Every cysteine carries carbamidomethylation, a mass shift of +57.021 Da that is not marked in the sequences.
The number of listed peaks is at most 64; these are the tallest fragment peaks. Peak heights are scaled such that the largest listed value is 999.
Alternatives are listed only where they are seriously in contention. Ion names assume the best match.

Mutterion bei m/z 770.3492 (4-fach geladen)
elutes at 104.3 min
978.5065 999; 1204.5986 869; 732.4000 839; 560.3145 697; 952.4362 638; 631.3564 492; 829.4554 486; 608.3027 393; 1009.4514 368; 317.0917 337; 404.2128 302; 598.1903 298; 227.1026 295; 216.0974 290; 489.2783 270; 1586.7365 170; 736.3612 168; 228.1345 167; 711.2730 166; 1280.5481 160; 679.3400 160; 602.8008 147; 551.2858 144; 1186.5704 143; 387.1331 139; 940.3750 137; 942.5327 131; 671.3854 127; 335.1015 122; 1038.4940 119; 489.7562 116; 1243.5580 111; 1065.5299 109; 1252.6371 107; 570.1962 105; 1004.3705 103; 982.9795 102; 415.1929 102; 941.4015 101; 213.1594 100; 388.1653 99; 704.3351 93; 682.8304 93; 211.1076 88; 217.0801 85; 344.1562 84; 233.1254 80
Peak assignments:
732.4000 y7
560.3145 y5
631.3564 y6
489.2783 y4
228.1345 b2
1252.6371 y11
388.1653 b3
211.1076 b2-NH3
344.1562 internal-AASN
What it could be:
- LNCVDFEKDDDSNHHMEFITAASNLR (prob. 90%)
Molecular formula: C129H196N38O46S2
Mass error: +2.3 ppm
Backbone bonds with an ion: 7 of 25
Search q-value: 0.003
Species: Caenorhabditis elegans
Neutral mass: 3077.368 Da
Order taken from the database: L1-N2, V4-H15, M16-I19, S23-R26

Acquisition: Source species: Caenorhabditis elegans. Digestion: trypsin. Measured on Q Exactive HF (HCD).